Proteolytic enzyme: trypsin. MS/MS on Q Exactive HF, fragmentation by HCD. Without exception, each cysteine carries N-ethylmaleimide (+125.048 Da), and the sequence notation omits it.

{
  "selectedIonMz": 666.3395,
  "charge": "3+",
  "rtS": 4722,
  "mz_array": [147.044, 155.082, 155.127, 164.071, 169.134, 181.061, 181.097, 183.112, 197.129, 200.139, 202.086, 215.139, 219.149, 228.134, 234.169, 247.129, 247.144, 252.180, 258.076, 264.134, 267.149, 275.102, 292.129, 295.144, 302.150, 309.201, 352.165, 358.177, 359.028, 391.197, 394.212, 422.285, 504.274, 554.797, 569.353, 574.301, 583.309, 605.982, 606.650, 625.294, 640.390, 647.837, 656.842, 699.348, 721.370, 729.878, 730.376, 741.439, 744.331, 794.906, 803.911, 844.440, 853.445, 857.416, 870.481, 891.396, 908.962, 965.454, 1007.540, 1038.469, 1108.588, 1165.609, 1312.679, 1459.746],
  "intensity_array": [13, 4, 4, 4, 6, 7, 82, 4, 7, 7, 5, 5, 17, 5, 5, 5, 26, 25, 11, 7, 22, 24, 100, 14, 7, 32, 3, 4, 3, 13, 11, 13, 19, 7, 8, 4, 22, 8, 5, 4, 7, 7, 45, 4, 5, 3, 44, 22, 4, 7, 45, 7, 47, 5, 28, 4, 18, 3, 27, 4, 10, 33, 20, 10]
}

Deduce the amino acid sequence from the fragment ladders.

The precursor at m/z 666.3395 with charge 3+ has a neutral mass of 1995.997 Da.

The y-ion series, read from the C-terminus, with a start of 19.018 (water plus a proton):
y1 155.127: +136.109 = K(+8.01)
y2 252.180: +97.053 = P
y3 309.201: +57.021 = G
y4 422.285: +113.084 = L/I
y5 569.353: +147.068 = F
y6 640.390: +71.037 = A
y7 741.439: +101.049 = T
y8 870.481: +129.042 = E
y9 1007.540: +137.059 = H
y10 1108.588: +101.048 = T
y11 1165.609: +57.021 = G
y12 1312.679: +147.070 = F
y13 1459.746: +147.067 = F
Last y ion to whole peptide (MH+): 537.26 = a gap, left open

With a proton (1.007) as the starting point, the b ladder from the N-terminus reads:
b2 292.129: +291.122 = a gap consistent with Q + Y
b3 391.197: +99.068 = V

From b 391.197, y 1459.746 and the neutral mass: 147.07 = F

So far the sequence reads [291.122 Da]VFFFGTHETAFLGPK[Label:13C(6)15N(2)], with masses in place of the unread parts. Mass does not tell L from I, so L stands for either.

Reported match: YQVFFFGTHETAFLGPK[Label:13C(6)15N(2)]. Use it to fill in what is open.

- YQ: calculated 291.122, observed 291.122
Calculated mass 1995.997 Da; observed 1995.997 Da.

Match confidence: 0.99
Marked peaks: 155.082: int GP, 155.127: y1, 200.139: int QV-28, 219.149: int VF-28, 228.134: int QV, 234.169: y2-18, 247.144: int VF, 252.180: y2, 264.134: a2, 267.149: int FF-28, 275.102: b2-17, 292.129: b2, 295.144: int FF, 309.201: y3, 352.165: int FFG, 391.197: b3, 394.212: int VFF, 422.285: y4, 504.274: y9^2, 554.797: y10^2, 569.353: y5, 574.301: y11-18^2, 583.309: y11^2, 640.390: y6, 647.837: y12-18^2, 656.842: y12^2, 721.370: y13-18^2, 730.376: y13^2, 741.439: y7, 794.906: y14-18^2, 803.911: y14^2, 844.440: y15-18^2, 853.445: y15^2, 870.481: y8, 908.962: y16-17^2, 1007.540: y9, 1108.588: y10, 1165.609: y11, 1312.679: y12, 1459.746: y13